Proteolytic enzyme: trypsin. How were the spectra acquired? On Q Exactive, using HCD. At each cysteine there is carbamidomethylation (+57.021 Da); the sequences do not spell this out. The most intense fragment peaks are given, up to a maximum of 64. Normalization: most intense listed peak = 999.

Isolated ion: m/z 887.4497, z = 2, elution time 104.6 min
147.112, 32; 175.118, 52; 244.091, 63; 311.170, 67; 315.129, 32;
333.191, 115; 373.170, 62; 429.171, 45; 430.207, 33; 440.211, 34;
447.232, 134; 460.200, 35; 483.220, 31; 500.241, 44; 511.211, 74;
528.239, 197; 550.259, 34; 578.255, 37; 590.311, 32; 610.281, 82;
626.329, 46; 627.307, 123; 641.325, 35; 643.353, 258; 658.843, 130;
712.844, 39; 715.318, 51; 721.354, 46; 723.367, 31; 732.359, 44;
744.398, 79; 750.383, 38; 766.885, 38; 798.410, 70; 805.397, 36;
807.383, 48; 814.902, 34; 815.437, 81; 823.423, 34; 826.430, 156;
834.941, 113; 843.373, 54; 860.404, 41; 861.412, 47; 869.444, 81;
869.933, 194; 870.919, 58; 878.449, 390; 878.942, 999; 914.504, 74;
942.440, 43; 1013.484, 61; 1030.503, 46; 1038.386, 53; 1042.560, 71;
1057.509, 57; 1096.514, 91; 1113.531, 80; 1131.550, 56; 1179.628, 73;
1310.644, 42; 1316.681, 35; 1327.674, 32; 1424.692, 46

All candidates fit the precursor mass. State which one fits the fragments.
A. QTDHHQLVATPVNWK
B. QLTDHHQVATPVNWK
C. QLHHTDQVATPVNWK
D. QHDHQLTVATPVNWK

QLTDHHQVATPVNWK, option B. Compare the matched b and y ions: 13 for A, 19 for B, 15 for C and 13 for D.

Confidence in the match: 0.99
Fragment ions:
- y1, 147.112
- y2, 333.191
- y3, 447.232
- y5, 643.353
- y6, 744.398
- y7, 815.437
- y8, 914.504
- y9, 1042.560
- y10, 1179.628
- y10²⁺, 590.311
- y11, 1316.681
- y11²⁺, 658.843
- y13²⁺, 766.885
- y14²⁺, 823.423
- b7, 860.404
- b9, 1030.503
- b10, 1131.550
- b12, 1327.674
- b13²⁺, 721.354
- y3-NH3, 430.207
- y5-NH3, 626.329
- y7-NH3, 798.410
- y14-NH3²⁺, 814.902
- b4-H2O, 440.211
- b5-NH3, 578.255
- b6-NH3, 715.318
- b7-NH3, 843.373
- b8-NH3, 942.440
- b9-NH3, 1013.484
- b10-H2O, 1113.531
- b12-NH3, 1310.644
- b13-NH3, 1424.692
- b13-NH3²⁺, 712.844
- b14-H2O²⁺, 805.397
- precursor-H2O²⁺, 878.449
- precursor-NH3²⁺, 878.942
- internal-PVN, 311.170